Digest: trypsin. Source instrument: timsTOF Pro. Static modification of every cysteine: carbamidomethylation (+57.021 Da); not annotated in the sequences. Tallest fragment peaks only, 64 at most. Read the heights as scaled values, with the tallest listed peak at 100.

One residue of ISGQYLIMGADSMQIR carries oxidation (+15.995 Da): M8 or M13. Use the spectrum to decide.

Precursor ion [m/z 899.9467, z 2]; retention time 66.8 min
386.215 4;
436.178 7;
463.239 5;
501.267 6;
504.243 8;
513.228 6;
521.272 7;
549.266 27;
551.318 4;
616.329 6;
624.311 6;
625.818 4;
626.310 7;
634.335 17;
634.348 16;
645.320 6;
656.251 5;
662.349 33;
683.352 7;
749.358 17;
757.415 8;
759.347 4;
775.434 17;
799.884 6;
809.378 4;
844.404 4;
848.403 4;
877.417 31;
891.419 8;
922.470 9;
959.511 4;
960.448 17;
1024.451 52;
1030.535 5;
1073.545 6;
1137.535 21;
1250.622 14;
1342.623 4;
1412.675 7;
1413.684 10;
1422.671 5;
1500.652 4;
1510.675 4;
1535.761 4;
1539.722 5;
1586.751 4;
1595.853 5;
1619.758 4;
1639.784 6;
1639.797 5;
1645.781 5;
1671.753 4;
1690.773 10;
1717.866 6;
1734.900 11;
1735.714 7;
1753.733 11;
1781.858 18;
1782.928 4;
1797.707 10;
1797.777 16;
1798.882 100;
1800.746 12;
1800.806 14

Evidence: y5 at 634.335, y6 at 749.358 and y8 at 877.417. Fits M8. Does not fit M13. The modification is on M8: ISGQYLIM(ox)GADSMQIR.

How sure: 0.99
Peak identities:
521.272,a5
549.266,b5
616.329,y5-H2O
625.818,y11^2+
634.335,y5
645.320,b6-NH3
662.349,b6
749.358,y6
757.415,b7-H2O
775.434,b7
799.884,y14^2+
877.417,y8
922.470,b8
1024.451,y9
1073.545,y10-CH4SO
1137.535,y10
1250.622,y11
1413.684,y12
1798.882,prec